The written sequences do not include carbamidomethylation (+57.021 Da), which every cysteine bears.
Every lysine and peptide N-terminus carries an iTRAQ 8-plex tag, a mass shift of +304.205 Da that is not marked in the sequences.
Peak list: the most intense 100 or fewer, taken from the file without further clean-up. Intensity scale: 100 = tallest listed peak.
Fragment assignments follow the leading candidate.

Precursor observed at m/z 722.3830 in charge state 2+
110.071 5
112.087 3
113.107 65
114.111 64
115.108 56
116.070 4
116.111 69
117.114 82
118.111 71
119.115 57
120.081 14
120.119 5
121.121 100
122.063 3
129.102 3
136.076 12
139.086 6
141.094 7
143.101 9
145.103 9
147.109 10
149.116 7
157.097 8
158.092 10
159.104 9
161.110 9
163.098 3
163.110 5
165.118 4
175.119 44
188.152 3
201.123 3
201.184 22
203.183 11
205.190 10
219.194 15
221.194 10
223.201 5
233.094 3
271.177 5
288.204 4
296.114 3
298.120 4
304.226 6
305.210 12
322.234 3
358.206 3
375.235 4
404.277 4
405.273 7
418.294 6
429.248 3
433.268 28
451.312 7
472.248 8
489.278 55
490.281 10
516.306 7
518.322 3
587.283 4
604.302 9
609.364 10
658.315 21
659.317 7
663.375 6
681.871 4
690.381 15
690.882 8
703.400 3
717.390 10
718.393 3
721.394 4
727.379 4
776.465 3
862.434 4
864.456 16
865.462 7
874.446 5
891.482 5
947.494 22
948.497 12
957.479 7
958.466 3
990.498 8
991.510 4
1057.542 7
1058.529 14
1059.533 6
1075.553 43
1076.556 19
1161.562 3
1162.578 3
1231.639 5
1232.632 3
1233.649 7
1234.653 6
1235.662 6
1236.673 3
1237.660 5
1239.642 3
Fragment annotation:
  121.121 reporter ion
  117.114 reporter ion
  118.111 reporter ion
  116.111 reporter ion
  113.107 reporter ion
  114.111 reporter ion
  119.115 reporter ion
  115.108 reporter ion
  489.278 y4
  175.119 y1
  433.268 b1
  947.494 y8-CH4SO
  864.456 y7
  690.381 precursor-CH4SO^2
  948.497 y8-CH4SO M+1
  305.210 tag ion
  490.281 y4 M+1
  717.390 y6
  158.092 y1-NH3
  604.302 y5
  472.248 y4-NH3
  690.882 precursor-CH4SO^2 M+1
  516.306 b2-CH4SO
  865.462 y7 M+1
  405.273 a1
  663.375 b3-CH4SO
  271.177 y2-NH3
  120.119 reporter ion
  891.482 b5-CH4SO
  288.204 y2
  587.283 y5-NH3
  727.379 b3
  375.235 y3
  112.087 imm(R-NH3)
  718.393 y6 M+1
  358.206 y3-NH3
  776.465 b4-CH4SO
Top hit: QM[Oxidation]FLDNSLR, near certain, 99%
Modified residues: oxidation on M2 | Molecular formula: C55[13C]7H102N17[15N]O19S | Calculated mass: 1442.7495 Da | Mass error: +1.4 ppm | Share of listed intensity explained: 66% | Cleavages seen: 8 of 8 | Protein match: Uncharacterized protein (PHATRDRAFT_54686, B7G2A6) | Organism: Phaeodactylum tricornutum | Precursor neutral mass: 1442.751 Da | Stretches of unproven order: none

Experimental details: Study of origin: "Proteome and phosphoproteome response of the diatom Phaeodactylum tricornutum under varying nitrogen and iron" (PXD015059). Sample species: Phaeodactylum tricornutum. The sample: material: cells. enzyme=trypsin. Spectra from LTQ Orbitrap Velos.